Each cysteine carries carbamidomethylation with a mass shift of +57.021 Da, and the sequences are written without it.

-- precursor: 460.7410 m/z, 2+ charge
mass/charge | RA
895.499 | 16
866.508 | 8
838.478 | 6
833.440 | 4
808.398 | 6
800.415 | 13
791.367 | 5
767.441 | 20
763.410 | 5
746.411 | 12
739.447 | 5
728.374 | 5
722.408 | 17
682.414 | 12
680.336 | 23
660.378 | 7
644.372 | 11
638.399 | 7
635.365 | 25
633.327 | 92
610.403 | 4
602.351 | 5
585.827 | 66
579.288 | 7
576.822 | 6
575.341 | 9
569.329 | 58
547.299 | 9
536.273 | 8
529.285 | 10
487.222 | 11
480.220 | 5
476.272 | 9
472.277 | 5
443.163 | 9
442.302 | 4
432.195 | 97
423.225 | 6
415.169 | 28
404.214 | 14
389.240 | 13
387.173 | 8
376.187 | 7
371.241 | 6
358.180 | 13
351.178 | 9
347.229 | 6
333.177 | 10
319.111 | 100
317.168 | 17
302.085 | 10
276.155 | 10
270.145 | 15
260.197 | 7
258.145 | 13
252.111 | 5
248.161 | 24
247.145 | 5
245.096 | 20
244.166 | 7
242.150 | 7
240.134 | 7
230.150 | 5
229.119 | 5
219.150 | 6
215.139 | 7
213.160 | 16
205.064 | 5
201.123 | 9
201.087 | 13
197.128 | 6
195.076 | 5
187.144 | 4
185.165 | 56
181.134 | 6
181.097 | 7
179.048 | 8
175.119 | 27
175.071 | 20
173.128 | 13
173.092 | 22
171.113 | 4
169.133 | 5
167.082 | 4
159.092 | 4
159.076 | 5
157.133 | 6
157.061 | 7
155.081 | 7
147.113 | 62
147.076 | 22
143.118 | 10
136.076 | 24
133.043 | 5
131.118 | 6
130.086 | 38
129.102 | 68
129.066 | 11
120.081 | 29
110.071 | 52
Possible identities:
  SSLPM(ox)IEK (99%)
Calculated mass: 919.4685 Da
Error: -1.1 ppm
Explained intensity: 31%
Order not fixed by the main ion series: none
Annotated peaks:
- y1-H2O+, 129.102
- y1-NH3+, 130.086
- a2+, 147.076
- y1+, 147.113
- b2-H2O+, 157.061
- b2+, 175.071
- y2-H2O+, 258.145
- b3-H2O+, 270.145
- y2+, 276.155
- y5++, 317.168
- internal LPM(ox), 358.180
- y3+, 389.240
- y4-CH4SO+, 472.277
- internal PM(ox)IE, 487.222
- y4+, 536.273
- y5-CH4SO+, 569.329
- y5+, 633.327
- y6-CH4SO+, 682.414
- y6+, 746.411
- y7+, 833.440

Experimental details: The protease used was trypsin. Acquisition: HCD on Orbitrap Exploris 480.